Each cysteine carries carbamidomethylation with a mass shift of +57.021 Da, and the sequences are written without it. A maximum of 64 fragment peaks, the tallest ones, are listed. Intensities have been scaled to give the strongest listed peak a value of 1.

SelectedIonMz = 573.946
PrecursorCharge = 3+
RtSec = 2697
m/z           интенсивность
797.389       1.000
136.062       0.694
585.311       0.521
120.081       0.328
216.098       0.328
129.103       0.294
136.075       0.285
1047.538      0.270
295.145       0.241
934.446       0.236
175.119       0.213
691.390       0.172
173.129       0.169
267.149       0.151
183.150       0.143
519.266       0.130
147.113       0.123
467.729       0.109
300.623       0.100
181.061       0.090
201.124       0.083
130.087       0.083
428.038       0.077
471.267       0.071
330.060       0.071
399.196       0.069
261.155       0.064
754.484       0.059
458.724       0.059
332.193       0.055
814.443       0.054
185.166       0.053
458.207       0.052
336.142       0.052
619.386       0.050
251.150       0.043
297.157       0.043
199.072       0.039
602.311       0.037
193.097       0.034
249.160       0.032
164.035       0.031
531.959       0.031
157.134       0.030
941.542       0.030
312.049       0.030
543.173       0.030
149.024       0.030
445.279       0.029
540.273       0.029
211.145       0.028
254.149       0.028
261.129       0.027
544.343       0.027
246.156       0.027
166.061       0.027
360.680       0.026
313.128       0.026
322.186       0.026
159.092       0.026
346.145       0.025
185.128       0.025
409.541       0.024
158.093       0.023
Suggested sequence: SQFFYIHPDNPQAR
Reliability: very high, 99%
Mods: none
Molecular formula: C79H110N22O22
Calculated monoisotopic mass: 1718.8165 Da
Matched intensity: 56%
Neutral mass: 1718.816 Da
Order taken from the database: S1-Q2, F3-Y5, P8-D9, P11-Q12
Annotation:
ion	m/z
immonium F	120.08
immonium Y	136.08
y(1)-NH3	158.09
y(1)	175.12
b(2)-NH3	199.07
b(2)	216.10
y(2)	246.16
internal-IH	251.15
internal-FF-CO	267.15
internal-FF	295.15
internal-PQA	297.16
b(3)-NH3	346.15
y(7)++	399.20
internal-FFY	458.21
y(8)-H2O++	458.72
y(8)++	467.73
y(4)	471.27
y(5)	585.31
y(7)	797.39
y(8)	934.45
y(9)	1047.54

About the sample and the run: The digest was prepared with trypsin.